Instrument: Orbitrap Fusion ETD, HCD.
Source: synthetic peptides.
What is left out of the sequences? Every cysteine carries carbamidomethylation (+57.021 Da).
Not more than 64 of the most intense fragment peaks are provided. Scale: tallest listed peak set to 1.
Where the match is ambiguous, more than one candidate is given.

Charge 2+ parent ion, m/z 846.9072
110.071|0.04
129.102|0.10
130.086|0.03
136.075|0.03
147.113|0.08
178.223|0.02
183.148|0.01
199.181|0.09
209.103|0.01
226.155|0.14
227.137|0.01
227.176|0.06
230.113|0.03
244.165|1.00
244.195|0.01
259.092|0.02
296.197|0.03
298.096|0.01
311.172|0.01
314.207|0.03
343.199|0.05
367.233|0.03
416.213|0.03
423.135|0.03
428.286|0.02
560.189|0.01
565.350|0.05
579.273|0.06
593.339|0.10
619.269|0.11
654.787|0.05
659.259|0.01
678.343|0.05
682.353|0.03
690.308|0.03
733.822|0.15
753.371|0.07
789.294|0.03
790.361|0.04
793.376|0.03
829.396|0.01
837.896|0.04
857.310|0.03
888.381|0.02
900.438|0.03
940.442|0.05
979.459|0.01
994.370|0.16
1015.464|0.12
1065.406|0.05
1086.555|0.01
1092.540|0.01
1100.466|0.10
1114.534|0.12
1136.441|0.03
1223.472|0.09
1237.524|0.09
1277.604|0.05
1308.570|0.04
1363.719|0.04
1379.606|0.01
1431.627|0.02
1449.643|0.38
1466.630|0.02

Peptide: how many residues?
A total of 15 residues.

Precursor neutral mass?
That works out to 1691.800 Da: (m/z − 1.00728) × 2.

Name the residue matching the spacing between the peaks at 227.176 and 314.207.
A gap of 87.031 fits serine (S), residue mass 87.032.

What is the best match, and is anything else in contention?
LLSAAHCFDVYGDPK
ID confidence: 99%

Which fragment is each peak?
110.071 imm(H), 129.102 y1-H2O, 130.086 y1-NH3, 136.075 imm(Y), 147.113 y1, 199.181 a2, 209.103 int. AH, 226.155 y2-H2O, 227.137 y2-NH3, 227.176 b2, 230.113 int. SAA, 244.165 y2, 296.197 b3-H2O, 298.096 int. HC, 314.207 b3, 343.199 int. LSAA, 367.233 b4-H2O, 416.213 y4, 423.135 int. CFD, 560.189 int. HCFD, 565.350 a6, 579.273 y5, 593.339 b6, 619.269 y10++, 654.787 y11++, 678.343 y6, 690.308 y12++, 733.822 y13++, 753.371 b7, 790.361 y14++, 793.376 y7, 837.896 p-H2O++, 900.438 b8, 940.442 y8, 1015.464 b9, 1100.466 y9, 1114.534 b10, 1237.524 y10, 1277.604 b11, 1308.570 y11, 1379.606 y12, 1431.627 b13-H2O, 1449.643 b13, 1466.630 y13

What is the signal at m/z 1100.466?
That peak, m/z 1100.466, is y9: the last 9 residues (CFDVYGDPK), charge 1+.